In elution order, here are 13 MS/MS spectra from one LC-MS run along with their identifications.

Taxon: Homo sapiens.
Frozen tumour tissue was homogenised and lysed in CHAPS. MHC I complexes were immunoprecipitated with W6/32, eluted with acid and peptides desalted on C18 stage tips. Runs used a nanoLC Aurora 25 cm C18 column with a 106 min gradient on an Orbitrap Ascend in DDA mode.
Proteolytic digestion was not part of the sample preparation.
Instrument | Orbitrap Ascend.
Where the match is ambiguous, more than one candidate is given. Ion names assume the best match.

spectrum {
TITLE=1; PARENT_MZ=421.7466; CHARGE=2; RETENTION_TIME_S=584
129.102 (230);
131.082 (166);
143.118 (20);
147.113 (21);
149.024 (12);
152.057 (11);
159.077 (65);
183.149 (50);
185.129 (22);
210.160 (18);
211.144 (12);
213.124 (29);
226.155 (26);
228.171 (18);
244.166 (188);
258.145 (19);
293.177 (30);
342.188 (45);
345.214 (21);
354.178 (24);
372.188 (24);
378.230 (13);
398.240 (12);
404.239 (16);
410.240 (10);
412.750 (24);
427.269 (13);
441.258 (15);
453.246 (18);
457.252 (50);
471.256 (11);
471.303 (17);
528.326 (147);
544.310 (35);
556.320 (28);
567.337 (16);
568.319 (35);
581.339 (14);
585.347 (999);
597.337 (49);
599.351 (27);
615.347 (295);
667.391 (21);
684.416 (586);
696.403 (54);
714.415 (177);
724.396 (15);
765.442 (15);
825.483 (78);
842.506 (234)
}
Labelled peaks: y1 +K (147.113), y2 +P (244.166), y4 +AR (471.303), y5 +G (528.326), y6 +G (585.347), y6++ (293.177), y7 +V (684.416), y8++ +A (378.230), b2 +SA (159.077), b3 +V (258.145), b5 +GG (372.188), y1-H2O (129.102), y2-H2O (226.155), y6-NH3 (568.319), y7-NH3 (667.391), b5-H2O (354.178), a2 (131.082), internal GGAR (342.188)
Rank 1: SAVGGARPK (prob. 99%)
Error: +2.0 ppm
Observed mass: 841.479 Da

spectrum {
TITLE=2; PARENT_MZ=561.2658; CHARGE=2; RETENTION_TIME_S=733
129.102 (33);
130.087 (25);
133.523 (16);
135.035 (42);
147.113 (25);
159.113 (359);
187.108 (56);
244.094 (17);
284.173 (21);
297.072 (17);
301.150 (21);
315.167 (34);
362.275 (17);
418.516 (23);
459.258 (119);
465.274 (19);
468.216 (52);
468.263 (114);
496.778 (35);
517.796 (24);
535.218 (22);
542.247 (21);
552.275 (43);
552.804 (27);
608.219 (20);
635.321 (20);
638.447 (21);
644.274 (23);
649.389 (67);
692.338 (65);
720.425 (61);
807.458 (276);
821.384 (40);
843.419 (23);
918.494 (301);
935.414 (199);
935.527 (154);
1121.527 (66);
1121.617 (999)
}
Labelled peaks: y1 +K (147.113), y2 +H (284.173), y5 +STY (635.321), y6 +G (692.338), y7 +E (821.384), y8 +N (935.414), y8++ (468.216), b2 +SV (187.108), b3 +N (301.150), y1-H2O (129.102), y1-NH3 (130.087), a2 (159.113), parent (1121.527)
Rank 1: SVNEGSTYHK (prob. 99%)
Error: +1.9 ppm
Observed mass: 1120.517 Da
Likely also present: SVQSASSTVKK, 2+, precursor 561.31. Ions: b3 (315.167), y6 (649.389), y7 (720.425), y8 (807.458)

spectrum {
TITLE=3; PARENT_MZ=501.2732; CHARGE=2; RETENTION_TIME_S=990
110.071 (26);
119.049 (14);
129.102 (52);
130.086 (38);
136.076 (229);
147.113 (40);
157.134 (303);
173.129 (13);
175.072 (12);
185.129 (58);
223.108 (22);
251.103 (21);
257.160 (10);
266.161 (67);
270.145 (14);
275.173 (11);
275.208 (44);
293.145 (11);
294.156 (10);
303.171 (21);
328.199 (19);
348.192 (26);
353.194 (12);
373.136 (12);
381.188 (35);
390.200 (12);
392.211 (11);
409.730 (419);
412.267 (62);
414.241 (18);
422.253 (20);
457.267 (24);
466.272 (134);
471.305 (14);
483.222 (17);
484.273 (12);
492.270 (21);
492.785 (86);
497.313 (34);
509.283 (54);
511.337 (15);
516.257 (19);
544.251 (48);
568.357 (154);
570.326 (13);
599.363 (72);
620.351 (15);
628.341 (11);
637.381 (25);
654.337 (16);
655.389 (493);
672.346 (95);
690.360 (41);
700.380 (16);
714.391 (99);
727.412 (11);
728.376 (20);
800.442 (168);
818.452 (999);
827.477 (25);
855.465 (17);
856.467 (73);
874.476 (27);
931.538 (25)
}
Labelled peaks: y1 +K (147.113), y4 +ARP (471.305), y6 +GA (599.363), y7 +D (714.391), y8 +L (827.477), y8++ (414.241), b2 +SS (175.072), y1-H2O (129.102), y1-NH3 (130.086), b3-H2O (270.145), parent-H2O++ (492.270)
Rank 1: SSLDGAARPK (prob. 90%)
Error: +1.7 ppm
Observed mass: 1000.532 Da
Likely also present: ALYSGVHKK, 2+, precursor 501.79. Ions: b2 (185.129), y2 (275.208), b3 (348.192), y3 (412.267), y4 (511.337), y5 (568.357), y6 (655.389), b7 (728.376), y7 (818.452), b8 (856.467), y8 (931.538)

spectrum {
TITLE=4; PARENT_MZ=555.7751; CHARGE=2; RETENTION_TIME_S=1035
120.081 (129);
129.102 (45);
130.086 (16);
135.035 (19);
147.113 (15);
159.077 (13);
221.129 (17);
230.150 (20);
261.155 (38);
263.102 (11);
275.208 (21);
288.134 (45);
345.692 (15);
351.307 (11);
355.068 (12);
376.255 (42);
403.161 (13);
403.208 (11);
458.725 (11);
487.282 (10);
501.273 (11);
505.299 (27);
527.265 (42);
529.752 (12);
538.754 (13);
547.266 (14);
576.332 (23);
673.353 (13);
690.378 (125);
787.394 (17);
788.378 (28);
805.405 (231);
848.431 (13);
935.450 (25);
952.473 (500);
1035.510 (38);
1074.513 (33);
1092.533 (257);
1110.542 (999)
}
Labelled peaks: y1 +K (147.113), y2 +K (275.208), y3 +T (376.255), y4 +E (505.299), y5 +A (576.332), y6 +N (690.378), y6++ (345.692), y7 +D (805.405), y7++ (403.208), y8 +F (952.473), y9++ +T (527.265), b2 +GT (159.077), y1-H2O (129.102), y1-NH3 (130.086), y4-H2O (487.282), y6-NH3 (673.353), y7-H2O (787.394), y7-NH3 (788.378), y8-NH3 (935.450), y9-H2O (1035.510), b3-H2O (288.134), b4-H2O (403.161), parent-NH3++ (547.266), parent (1110.542), internal TK (230.150), internal FD (263.102), Imm-F (120.081)
Rank 1: GTFDNAETKK (prob. 99%)
Error: +0.3 ppm
Observed mass: 1109.536 Da

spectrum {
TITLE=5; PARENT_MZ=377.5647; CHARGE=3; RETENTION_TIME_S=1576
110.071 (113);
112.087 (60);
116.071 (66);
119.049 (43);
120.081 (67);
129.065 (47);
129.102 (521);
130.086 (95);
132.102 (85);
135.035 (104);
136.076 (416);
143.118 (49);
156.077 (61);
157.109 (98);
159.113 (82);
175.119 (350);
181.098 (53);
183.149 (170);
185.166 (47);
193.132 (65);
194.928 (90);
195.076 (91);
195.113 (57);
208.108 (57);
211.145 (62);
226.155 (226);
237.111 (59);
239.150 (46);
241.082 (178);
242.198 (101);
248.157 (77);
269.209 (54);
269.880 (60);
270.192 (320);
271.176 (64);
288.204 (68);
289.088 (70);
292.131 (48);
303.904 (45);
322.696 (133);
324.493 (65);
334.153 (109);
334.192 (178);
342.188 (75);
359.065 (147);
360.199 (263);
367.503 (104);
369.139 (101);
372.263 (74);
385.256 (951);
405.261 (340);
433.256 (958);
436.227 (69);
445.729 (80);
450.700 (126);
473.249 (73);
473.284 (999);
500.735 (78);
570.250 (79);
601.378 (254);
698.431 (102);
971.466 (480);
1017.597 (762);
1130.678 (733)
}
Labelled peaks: y1 +L (132.102), y2 +R (288.204), y4 +GQ (473.284), y5 +K (601.378), y6 +P (698.431), b2 +RI (270.192), b3 +Y (433.256), y2-NH3 (271.176), a2 (242.198), a3 (405.261), parent (1130.678), internal GQR (342.188), Imm-R-NH3 (112.087), Imm-Y (136.076)
Rank 1: RIYPKGQRL (prob. 99%)
Error: +0.2 ppm
Observed mass: 1129.672 Da

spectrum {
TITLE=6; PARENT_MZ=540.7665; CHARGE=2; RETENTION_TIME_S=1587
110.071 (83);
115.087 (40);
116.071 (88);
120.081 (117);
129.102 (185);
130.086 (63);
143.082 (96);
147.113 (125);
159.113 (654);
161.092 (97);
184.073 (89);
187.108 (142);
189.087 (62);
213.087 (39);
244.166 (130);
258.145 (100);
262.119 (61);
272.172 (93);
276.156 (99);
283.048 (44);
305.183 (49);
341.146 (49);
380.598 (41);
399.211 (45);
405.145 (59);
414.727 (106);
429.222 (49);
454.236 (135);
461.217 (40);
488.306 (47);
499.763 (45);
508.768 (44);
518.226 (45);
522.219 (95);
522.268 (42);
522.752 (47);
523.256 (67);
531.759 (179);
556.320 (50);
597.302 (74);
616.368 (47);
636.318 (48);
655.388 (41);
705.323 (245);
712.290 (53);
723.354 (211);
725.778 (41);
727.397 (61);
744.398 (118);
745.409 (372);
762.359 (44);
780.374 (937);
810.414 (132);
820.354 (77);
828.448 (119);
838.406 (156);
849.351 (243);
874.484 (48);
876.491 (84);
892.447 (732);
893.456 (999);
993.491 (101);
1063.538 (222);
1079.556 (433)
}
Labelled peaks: y1 +K (147.113), y2 +E (276.156), y4 +LV (488.306), y5 +Q (616.368), y6 +E (745.409), y7 +M[+15.9949] (892.447), y8 +T (993.491), b2 +ST (189.087), y1-H2O (129.102), y1-NH3 (130.086), y2-H2O (258.145), y6-H2O (727.397), y7-CH4SO (828.448), a2 (161.092), parent-CH4SO++ (508.768), parent-H2O++ (531.759), internal M[+15.9949]EQ (405.145), internal M[+15.9949]EQL (518.226)
Rank 1: STM[+15.9949]EQLVEK (prob. 99%)
Error: +1.5 ppm
Observed mass: 1079.518 Da
Likely also present: SVIGSTETTGK, 2+, precursor 540.28. Ions: b2 (187.108), y3 (305.183), y6 (636.318), y7 (723.354), y8 (780.374), y9 (893.456)

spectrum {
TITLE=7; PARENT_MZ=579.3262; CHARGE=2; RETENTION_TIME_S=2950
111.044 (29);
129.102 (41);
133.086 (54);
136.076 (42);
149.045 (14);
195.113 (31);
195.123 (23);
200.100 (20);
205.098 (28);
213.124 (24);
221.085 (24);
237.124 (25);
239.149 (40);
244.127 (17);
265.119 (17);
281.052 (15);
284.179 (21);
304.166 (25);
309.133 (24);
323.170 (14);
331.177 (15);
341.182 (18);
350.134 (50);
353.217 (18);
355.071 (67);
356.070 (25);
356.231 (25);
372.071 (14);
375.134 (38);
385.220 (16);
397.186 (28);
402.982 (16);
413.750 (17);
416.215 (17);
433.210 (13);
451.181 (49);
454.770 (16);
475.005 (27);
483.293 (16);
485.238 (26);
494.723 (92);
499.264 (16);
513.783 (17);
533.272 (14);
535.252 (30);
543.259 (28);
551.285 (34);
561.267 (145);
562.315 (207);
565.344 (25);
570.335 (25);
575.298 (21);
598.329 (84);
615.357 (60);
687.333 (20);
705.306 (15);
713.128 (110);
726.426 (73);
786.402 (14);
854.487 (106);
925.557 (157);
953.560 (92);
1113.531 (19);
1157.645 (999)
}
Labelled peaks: y1 +W (205.098), y2 +V (304.166), b3 +RVE (385.220), b4 +N (499.264), b5 +V (598.329), b6 +K (726.426), b8 +GA (854.487), b9 +V (953.560), b2-NH3 (239.149), a5 (570.335), a9 (925.557), parent (1157.645)
Rank 1: RVENVKGAVW (prob. 90%)
Error: +2.2 ppm
Observed mass: 1156.638 Da

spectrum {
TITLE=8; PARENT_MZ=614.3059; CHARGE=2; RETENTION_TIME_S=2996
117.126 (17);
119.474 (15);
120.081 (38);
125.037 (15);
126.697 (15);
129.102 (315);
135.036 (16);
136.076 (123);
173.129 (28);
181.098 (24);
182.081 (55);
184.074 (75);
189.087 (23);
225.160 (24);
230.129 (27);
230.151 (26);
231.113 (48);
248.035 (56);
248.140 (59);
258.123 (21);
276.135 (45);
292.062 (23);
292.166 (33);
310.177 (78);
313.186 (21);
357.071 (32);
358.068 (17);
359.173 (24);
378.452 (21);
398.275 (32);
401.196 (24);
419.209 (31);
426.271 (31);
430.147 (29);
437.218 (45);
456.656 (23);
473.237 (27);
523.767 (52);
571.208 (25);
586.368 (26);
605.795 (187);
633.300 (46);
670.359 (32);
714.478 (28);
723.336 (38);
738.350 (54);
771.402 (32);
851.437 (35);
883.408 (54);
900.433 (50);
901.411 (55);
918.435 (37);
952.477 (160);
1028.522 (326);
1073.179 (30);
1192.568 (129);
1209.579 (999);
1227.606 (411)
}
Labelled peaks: y1 +Y (182.081), y2 +K (310.177), y3 +Y (473.237), y5 +YS (723.336), y6 +K (851.437), y7 +T (952.477), b2 +QF (276.135), b7 (918.435), b8++ +K (523.767), y2-H2O (292.166), b2-H2O (258.123), b3-H2O (359.173), b6-NH3 (738.350), b7-H2O (900.433), b7-NH3 (901.411), b8-H2O (1028.522), a2 (248.140), parent-NH3++ (605.795), parent (1227.606), Imm-F (120.081), Imm-Y (136.076)
Rank 1: QFTKYSYKY (prob. 99%)
Error: +0.1 ppm
Observed mass: 1226.597 Da

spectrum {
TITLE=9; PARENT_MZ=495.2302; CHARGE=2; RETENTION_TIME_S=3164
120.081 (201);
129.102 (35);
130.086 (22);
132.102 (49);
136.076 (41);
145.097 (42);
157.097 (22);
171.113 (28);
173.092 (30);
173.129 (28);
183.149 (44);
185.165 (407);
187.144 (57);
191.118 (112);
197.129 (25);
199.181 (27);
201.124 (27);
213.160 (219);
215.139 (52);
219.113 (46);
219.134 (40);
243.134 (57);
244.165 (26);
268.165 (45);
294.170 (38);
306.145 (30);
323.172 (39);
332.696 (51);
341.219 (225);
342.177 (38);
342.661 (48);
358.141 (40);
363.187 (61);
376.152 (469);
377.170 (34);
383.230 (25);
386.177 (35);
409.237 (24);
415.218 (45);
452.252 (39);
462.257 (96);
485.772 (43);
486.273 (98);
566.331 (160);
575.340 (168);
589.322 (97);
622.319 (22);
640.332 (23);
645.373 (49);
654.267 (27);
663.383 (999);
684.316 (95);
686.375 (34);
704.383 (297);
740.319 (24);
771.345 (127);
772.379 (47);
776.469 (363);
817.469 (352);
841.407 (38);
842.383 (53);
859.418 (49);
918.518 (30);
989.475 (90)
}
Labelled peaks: y3 +HSV (342.177), y6 +PNM (684.316), y6++ (342.661), y7 +S (771.345), y7++ (386.177), y8 +A (842.383), b2 +FA (219.113), b3 +S (306.145), y7-H2O++ (377.170), a2 (191.118), Imm-F (120.081)
Rank 1: FASPNMHSV (prob. 90%)
Error: +2.2 ppm
Observed mass: 988.446 Da
Likely also present: ATLEIVTDK, 2+, precursor 495.28. Ions: b2 (173.092), y3 (363.187), b4 (415.218), y4 (462.257), y5 (575.340), y6 (704.383), y7 (817.469), y8 (918.518)

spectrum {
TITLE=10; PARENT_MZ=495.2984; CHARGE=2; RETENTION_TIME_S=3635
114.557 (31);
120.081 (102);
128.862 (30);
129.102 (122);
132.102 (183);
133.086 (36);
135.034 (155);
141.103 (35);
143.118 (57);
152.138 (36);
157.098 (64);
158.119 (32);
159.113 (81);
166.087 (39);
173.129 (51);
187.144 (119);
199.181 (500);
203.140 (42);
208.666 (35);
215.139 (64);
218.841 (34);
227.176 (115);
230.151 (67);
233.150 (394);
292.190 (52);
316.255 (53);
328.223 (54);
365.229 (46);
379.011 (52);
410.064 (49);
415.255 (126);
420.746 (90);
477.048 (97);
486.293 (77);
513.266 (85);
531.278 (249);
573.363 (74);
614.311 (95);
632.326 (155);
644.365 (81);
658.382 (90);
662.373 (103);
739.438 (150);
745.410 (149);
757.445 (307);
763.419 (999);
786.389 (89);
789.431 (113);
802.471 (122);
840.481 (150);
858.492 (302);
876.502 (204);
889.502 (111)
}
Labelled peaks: y1 +I (132.102), y2 +T (233.150), y6 (662.373), y7 +T (763.419), y8 +L (876.502), b2 +IL (227.176), b3 +T (328.223), b6 +KDS (658.382), b7 +V (757.445), b8 +T (858.492), y2-H2O (215.139), y6-H2O (644.365), y7-H2O (745.410), b7-H2O (739.438), b8-H2O (840.481), b8-H2O++ (420.746), a2 (199.181), parent-H2O++ (486.293), internal TK (230.151)
Rank 1: ILTKDSVTI (prob. 99%)
Error: +1.8 ppm
Observed mass: 988.582 Da

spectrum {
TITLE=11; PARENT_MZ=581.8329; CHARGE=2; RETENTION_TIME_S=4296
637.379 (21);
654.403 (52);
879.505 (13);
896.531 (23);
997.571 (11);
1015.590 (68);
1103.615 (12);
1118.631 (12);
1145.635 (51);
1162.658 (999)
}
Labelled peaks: b5 (654.403), b7 +IE (896.531), b8 +T (997.571), b5-NH3 (637.379), b7-NH3 (879.505), parent (1162.658)
Rank 1: RILRDIETF (prob. 90%)
Error: +0.5 ppm
Observed mass: 1161.651 Da

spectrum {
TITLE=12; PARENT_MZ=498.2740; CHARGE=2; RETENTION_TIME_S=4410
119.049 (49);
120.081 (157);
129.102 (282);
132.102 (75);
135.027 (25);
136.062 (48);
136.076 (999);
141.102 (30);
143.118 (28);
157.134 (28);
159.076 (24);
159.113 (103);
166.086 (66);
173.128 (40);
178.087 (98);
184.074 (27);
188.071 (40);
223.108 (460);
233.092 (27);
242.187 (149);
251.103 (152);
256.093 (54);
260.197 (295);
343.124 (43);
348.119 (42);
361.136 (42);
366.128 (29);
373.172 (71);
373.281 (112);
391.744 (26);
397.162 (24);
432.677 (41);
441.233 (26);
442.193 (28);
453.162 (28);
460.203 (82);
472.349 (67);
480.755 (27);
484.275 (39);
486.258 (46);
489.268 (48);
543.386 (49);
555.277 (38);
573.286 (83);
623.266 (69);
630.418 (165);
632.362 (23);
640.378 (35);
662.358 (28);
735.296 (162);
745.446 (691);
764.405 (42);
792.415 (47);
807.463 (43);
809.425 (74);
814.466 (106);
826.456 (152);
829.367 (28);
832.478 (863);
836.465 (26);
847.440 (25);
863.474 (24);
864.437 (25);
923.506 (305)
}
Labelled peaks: y1 +L (132.102), y2 +K (260.197), y3 +L (373.281), y4 +V (472.349), y5 +A (543.386), y6 +S (630.418), y7 +D (745.446), y8 +S (832.478), b2 +YS (251.103), b3 +D (366.128), b4 +S (453.162), b6 +AV (623.266), y2-H2O (242.187), y8-H2O (814.466), b2-H2O (233.092), b3-H2O (348.119), a2 (223.108), parent-H2O++ (489.268), internal SA (159.076), internal SDSA (361.136), internal DSAV (373.172), Imm-Y (136.076)
Rank 1: YSDSAVLKL (prob. 99%)
Error: -0.1 ppm
Observed mass: 994.533 Da

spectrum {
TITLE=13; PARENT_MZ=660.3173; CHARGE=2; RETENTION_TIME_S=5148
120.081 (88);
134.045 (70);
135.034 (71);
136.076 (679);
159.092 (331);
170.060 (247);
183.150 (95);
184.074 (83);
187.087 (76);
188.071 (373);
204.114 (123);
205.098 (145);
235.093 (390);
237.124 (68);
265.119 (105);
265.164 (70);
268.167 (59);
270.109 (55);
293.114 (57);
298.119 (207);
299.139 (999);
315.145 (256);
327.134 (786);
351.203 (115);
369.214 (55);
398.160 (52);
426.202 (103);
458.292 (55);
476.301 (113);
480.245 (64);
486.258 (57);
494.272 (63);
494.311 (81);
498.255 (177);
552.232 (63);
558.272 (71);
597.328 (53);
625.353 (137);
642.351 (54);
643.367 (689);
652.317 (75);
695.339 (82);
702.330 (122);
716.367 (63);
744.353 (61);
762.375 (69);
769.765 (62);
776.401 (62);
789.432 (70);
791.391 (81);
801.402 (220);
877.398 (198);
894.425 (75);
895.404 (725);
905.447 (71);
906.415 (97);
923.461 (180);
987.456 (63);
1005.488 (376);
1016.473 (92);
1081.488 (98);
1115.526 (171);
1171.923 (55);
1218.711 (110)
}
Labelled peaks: y1 +W (205.098), y6 (791.391), y7 +D (906.415), y8 +V (1005.488), b2 +WQ (315.145), b8 (1016.473), b9 +V (1115.526), b9++ (558.272), y1-H2O (187.087), b2-NH3 (298.119), Imm-W (159.092)
Rank 1: WQVDTKEEVW (prob. 99%)
Error: +0.5 ppm
Observed mass: 1318.620 Da